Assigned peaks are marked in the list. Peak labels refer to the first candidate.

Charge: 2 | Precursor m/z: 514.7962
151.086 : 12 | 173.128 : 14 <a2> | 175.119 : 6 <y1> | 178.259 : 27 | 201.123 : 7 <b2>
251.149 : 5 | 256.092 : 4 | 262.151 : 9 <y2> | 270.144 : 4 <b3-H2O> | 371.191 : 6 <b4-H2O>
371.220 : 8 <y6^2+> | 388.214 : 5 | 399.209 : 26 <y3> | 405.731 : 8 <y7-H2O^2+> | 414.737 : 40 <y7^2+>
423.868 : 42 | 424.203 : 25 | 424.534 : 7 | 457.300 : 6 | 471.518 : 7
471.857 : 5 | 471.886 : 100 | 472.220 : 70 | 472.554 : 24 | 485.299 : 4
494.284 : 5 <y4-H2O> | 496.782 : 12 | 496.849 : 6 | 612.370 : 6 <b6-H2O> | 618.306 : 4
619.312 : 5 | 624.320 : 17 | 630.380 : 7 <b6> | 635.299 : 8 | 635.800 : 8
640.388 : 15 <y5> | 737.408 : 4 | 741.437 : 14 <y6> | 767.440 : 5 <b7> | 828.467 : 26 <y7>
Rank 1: SLSTKLHSR
Confidence: secure, 99%
Next best: none in contention
PTMs: none
Elemental formula: C43H77N15O14
Bonds covered: 6 of 8
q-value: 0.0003
Protein: Perilipin-2 (PLIN2, Q99541)
Protein's organism: Homo sapiens

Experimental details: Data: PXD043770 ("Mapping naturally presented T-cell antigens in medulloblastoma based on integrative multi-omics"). Sample source (organism): Homo sapiens. Recorded for this sample: material: brain tumor tissue; clinical group: medulloblastoma; extract: HLA class I immunoprecipitation (W6/32). Prep note: protease digestion skipped. Recorded with CID fragmentation (instrument: Orbitrap Fusion Lumos).